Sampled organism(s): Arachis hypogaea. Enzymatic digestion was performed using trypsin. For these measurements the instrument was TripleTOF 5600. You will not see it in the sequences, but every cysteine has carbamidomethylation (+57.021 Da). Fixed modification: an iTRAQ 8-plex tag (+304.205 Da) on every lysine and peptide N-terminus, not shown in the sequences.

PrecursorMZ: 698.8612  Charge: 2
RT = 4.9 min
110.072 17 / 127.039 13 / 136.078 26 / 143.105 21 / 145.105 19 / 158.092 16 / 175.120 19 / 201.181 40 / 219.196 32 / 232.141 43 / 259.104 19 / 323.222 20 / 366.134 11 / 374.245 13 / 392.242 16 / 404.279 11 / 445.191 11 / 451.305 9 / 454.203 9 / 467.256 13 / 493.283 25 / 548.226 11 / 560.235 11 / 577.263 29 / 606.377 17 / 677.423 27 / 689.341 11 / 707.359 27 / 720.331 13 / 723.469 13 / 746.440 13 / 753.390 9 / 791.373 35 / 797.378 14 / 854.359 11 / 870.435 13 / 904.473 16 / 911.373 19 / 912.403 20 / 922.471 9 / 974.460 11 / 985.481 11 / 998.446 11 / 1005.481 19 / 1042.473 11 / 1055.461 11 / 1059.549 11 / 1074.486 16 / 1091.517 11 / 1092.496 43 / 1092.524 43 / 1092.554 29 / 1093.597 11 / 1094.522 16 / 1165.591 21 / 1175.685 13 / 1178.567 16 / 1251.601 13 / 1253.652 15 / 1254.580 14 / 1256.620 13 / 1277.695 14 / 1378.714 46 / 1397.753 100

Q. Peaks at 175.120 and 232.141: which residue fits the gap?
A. For a gap of 57.021, the match is glycine (G), with residue mass 57.021.

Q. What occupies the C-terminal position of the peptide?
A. Arginine, symbol R.

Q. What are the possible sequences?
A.
- STIASASQDGR (confidence 99%)

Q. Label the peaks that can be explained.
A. 232.141 -> y(2), 791.373 -> y(8), 677.423 -> b(4), 493.283 -> b(2), 1165.591 -> b(9), 175.120 -> y(1), 1005.481 -> y(10), 606.377 -> b(3), 392.242 -> b(1), 158.092 -> y(1)-NH3, 746.440 -> b(5)-H2O, 720.331 -> y(7)

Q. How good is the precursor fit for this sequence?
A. Calculated m/z 698.8703 implies an error of -13.0 ppm.